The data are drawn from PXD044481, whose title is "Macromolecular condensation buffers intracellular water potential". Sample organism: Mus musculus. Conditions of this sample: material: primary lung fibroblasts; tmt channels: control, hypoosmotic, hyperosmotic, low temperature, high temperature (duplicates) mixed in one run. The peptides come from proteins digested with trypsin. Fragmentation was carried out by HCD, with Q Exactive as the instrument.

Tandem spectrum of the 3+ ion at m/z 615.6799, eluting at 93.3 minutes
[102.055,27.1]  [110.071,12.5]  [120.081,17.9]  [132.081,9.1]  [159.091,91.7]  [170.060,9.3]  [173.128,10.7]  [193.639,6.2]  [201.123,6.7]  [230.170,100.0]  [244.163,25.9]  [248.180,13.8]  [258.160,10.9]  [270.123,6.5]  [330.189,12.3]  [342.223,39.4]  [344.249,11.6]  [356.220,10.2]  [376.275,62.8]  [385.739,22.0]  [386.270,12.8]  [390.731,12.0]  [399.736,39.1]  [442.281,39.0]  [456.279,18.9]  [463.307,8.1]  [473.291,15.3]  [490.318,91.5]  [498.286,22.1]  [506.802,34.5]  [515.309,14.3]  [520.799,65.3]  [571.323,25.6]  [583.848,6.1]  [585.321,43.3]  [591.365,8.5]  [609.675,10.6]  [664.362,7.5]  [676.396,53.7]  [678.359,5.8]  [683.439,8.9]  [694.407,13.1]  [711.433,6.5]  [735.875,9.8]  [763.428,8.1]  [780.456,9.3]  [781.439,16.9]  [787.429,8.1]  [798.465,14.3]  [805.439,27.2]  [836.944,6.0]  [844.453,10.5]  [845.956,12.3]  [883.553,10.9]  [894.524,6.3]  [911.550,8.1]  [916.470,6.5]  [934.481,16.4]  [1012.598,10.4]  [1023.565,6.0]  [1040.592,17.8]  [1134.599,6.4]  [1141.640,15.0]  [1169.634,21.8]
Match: [+229.1629]-REPVSLEEWNK[+229.1629], high
Chemical formula: C77[13C]8H135N19[15N]2O24 | Calculated monoisotopic mass: 1844.0198 Da | Mass error: -1.0 ppm | Intensity explained: 74% | Bonds covered: 9 of 10 | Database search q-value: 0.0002 | Protein: TBC1 domain family member 15 (Tbc1d15, Q9CXF4) | Protein positions: 297-307
What each peak is:
376.275: y_1
490.318: y_2
676.396: y_3
805.439: y_4
934.481: y_5
1134.599: y_7
386.270: b_1
193.639: b_1++
515.309: b_2
258.160: b_2++
711.433: b_4
356.220: b_4++
798.465: b_5
399.736: b_5++
911.550: b_6
456.279: b_6++
1040.592: b_7
520.799: b_7++
1169.634: b_8
585.321: b_8++
678.359: b_9++
473.291: y_2-NH3
330.189: y_3-NH3++
787.429: y_4-H2O
916.470: y_5-H2O
498.286: b_2-NH3
694.407: b_4-NH3
780.456: b_5-H2O
781.439: b_5-NH3
390.731: b_5-H2O++
894.524: b_6-NH3
1023.565: b_7-NH3
683.439: a_4
883.553: a_6
1012.598: a_7
1141.640: a_8
609.675: precursor-H2O+++
173.128: int(SL-CO)
201.123: int(SL)
102.055: immonium E
159.091: immonium W
230.170: intact tag